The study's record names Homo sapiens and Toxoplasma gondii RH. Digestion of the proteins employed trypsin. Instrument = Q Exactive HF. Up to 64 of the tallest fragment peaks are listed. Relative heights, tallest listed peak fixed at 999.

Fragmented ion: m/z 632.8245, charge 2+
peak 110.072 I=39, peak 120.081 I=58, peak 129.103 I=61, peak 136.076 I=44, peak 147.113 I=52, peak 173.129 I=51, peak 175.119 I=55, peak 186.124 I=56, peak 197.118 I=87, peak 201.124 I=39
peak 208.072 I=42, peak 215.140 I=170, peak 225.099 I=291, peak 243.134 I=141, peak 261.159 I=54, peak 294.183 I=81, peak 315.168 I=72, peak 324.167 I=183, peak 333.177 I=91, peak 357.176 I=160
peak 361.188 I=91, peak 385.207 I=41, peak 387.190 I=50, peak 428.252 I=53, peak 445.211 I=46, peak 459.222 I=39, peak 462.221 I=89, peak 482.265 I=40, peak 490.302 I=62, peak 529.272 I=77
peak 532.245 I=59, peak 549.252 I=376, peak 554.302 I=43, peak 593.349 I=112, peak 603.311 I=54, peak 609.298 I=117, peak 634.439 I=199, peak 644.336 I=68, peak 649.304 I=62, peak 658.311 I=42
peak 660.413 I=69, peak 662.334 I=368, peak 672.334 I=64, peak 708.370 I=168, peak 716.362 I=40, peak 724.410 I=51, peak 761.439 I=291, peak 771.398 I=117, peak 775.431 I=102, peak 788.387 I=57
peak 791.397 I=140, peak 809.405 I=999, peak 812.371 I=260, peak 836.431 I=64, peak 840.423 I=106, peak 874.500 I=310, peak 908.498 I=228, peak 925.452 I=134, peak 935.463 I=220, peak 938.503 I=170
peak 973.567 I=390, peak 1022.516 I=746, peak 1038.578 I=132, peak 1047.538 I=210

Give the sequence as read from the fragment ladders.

For the precursor at m/z 632.8245 in charge state 2+, the neutral mass is 1263.634 Da.

y ladder, read from the C-terminal end, beginning with water plus a proton (19.018):
y1 147.113: +128.095 = K
y? 333.177: +186.064 = a gap (could be W, or A + D, or E + G, in either order)
y? 462.221: +129.044 = E
y? 549.252: +87.031 = S
y? 662.334: +113.082 = L/I
y? 809.405: +147.071 = F
y? 1022.516: +213.111 = a gap (could be G + R, or N + V, in either order)
Step from the last y ion to MH+: 242.13 = a gap (could be E + L/I, or K + N, in either order)

In the b series, reading runs from the N-terminus and begins at a proton (1.007):
b2 243.134: +242.127 = a gap (could be E + L/I, or K + N, in either order)
b3 357.176: +114.042 = N
b5 603.311: +246.135 = a gap (could be F + V, in either order)

b 357.176 plus y 809.405 differs from the neutral mass plus two protons by 99.07 = V

These singly charged ions give only part of the sequence: [gap 242.127]NVFLSE[gap 186.064]K. Each L may be isoleucine.

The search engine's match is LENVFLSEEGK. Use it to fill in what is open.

242.127 = LE (calculated 242.127)
186.064 = EG (calculated 186.064)
The peptide's calculated mass is 1263.635 Da.

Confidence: firm
Explained peaks: y7 (809.405), y9 (1022.516), y5 (549.252), y6 (662.334), a2 (215.140), b3 (357.176), b2 (243.134), y7-H2O (791.397), int NVF (361.188), y3 (333.177), y4 (462.221), y3-H2O (315.168), y1-H2O (129.103), imm F (120.081), y2-H2O (186.124), b5 (603.311), y1 (147.113)